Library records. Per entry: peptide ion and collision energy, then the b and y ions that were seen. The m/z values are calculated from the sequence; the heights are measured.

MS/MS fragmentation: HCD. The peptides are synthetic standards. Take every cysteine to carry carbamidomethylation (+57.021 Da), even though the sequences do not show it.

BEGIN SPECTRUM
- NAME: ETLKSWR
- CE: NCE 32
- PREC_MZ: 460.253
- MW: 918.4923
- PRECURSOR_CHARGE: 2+
n M/Z rel_int ion
1 175.12 13 y1
2 231.10 11 b2
3 280.16 7 b5^2
4 288.67 14 y4^2
5 345.21 13 y5^2
6 361.20 14 y2
7 395.73 17 y6^2
8 448.23 100 y3
9 559.31 7 b5
10 576.33 71 y4
11 689.41 37 y5
12 790.46 4 y6
END SPECTRUM

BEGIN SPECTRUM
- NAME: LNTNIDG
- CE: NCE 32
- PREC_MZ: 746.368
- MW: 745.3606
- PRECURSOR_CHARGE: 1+
n M/Z rel_int ion
1 191.07 7 y2
2 228.13 100 b2
3 304.15 17 y3
4 329.18 63 b3
5 443.22 72 b4
6 556.31 33 b5
END SPECTRUM

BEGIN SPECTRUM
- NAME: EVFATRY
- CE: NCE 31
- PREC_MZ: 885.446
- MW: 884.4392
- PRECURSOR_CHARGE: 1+
n M/Z rel_int ion
1 229.12 73 b2
2 338.18 15 y2
3 376.19 86 b3
4 439.23 23 y3
5 447.22 36 b4
6 510.27 13 y4
7 548.27 14 b5
8 704.37 100 b6
9 756.40 99 y6
END SPECTRUM

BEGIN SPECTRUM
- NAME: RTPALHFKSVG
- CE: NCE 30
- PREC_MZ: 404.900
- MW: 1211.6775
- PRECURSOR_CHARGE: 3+
n M/Z rel_int ion
1 175.11 10 y2
2 178.11 2 b3^2
3 213.63 1 b4^2
4 258.16 17 b2
5 269.16 3 y5^2
6 337.68 36 y6^2
7 338.70 49 b6^2
8 390.23 16 y4
9 394.23 3 y7^2
10 412.23 10 b7^2
11 426.25 87 b4
12 476.28 22 b8^2
13 478.27 2 y9^2
14 519.80 34 b9^2
15 537.30 24 y5
16 539.33 100 b5
17 569.33 2 b10^2
18 674.36 19 y6
19 676.39 18 b6
20 823.46 11 b7
END SPECTRUM

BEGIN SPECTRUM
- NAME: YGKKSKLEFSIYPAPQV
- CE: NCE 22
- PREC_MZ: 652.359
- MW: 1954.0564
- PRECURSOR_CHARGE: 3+
n M/Z rel_int ion
1 118.09 3 y1
2 246.14 3 y2
3 343.20 38 y3
4 511.29 3 y5
5 641.36 3 b11^2
6 722.90 16 b12^2
7 771.42 3 b13^2
8 806.94 100 b14^2
9 855.47 4 b15^2
10 919.50 9 b16^2
END SPECTRUM

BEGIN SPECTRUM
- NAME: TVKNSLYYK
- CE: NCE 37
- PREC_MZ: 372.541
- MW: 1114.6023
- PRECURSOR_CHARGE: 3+
n M/Z rel_int ion
1 147.11 100 y1
2 201.12 20 b2
3 237.12 1 y3^2
4 265.65 1 b5^2
5 310.18 100 y2
6 394.20 1 y6^2
7 443.26 11 b4
8 458.25 3 y7^2
9 473.24 36 y3
10 530.29 10 b5
11 586.32 3 y4
12 673.36 2 y5
13 787.40 6 y6
END SPECTRUM